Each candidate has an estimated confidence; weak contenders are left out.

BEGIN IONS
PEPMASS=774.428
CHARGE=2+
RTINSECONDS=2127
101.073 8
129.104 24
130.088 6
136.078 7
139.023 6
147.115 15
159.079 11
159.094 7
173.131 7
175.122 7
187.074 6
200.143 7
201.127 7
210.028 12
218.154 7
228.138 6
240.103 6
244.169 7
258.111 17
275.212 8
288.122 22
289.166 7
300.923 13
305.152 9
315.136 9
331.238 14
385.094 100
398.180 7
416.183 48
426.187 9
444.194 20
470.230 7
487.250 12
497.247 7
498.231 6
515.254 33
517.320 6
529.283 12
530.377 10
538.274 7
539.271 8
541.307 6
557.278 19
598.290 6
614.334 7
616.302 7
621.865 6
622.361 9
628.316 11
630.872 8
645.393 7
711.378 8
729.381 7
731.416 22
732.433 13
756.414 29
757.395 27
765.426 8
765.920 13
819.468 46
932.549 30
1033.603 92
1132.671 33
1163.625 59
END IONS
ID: TGEQVTLSSDAALKK (0.99)
Formula: C65H114N18O25
Share of listed intensity explained: 55%
Cleavages seen: 11 of 14
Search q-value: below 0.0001
Observed mass: 1546.841 Da
What each peak is: 101.07: Imm-Q, 129.10: y1-H2O, 130.09: y1-NH3, 147.12: y1, 159.08: b2, 173.13: internal VT-CO, 187.07: internal GE, 200.14: internal QV-CO, 201.13: internal VT, 228.14: internal QV, 240.10: internal EQ-H2O, 258.11: internal EQ, 275.21: y2, 288.12: b3, 315.14: internal GEQ, 416.18: b4, 497.25: b5-H2O, 498.23: b5-NH3, 515.25: b5, 530.38: y5, 598.29: b6-H2O, 616.30: b6, 621.87: y12-H2O++, 622.36: y12-NH3++, 630.87: y12++, 645.39: y6, 711.38: b7-H2O, 729.38: b7, 732.43: y7, 765.43: parent-H2O++, 765.92: parent-NH3++, 819.47: y8, 932.55: y9, 1033.60: y10, 1132.67: y11

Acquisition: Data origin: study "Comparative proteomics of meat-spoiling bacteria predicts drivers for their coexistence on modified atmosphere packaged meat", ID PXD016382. Sample conditions: material: bacterial cells; medium: meat simulation medium; time: exponential growth phase. For digestion, trypsin was used. Fragmentation was carried out by HCD, with Q Exactive HF-X as the instrument.